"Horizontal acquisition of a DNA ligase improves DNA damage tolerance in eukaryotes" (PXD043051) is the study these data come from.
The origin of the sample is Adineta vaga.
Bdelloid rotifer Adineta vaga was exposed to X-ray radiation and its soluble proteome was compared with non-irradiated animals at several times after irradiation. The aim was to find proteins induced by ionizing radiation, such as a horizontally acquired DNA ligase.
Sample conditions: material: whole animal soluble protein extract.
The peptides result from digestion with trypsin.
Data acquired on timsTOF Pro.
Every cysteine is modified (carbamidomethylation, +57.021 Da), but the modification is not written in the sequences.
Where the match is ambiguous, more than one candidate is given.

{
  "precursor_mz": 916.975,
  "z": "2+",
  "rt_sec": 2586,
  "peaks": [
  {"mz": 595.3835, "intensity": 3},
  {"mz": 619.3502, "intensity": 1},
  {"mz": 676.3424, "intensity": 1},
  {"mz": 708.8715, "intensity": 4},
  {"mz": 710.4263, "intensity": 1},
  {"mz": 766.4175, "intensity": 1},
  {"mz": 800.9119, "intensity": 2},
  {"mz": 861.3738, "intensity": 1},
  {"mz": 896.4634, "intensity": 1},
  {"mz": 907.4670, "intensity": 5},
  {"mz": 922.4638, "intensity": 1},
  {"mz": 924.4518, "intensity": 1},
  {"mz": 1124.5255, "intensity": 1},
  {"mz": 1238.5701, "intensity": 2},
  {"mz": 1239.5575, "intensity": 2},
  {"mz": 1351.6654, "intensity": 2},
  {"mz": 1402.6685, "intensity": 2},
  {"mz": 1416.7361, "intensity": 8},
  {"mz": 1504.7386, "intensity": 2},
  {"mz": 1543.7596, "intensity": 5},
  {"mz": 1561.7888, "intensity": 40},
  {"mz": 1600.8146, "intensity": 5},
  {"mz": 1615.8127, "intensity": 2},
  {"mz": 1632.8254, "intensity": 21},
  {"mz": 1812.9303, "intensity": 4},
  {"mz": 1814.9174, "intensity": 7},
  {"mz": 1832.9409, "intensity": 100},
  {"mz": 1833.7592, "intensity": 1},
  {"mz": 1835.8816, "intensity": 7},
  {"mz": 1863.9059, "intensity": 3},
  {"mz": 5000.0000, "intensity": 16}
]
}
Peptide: TVAPLLNNDEFNETKK
Assignment confidence: 90%
Also possible: none
Intensity explained: 69%; Cleavages seen: 7 of 15; Precursor neutral mass: 1831.935 Da; Stretches of unproven order: T1-V2, P4-L5, N8-E10, N12-K16
Fragment matches: y5 619.3502, y6 766.4175, y9 1124.5255, y10 1238.5701, y11 1351.6654, y13 1561.7888, y14 1632.8254, b6 595.3835, y14-NH3 1615.8127, precursor 1832.9409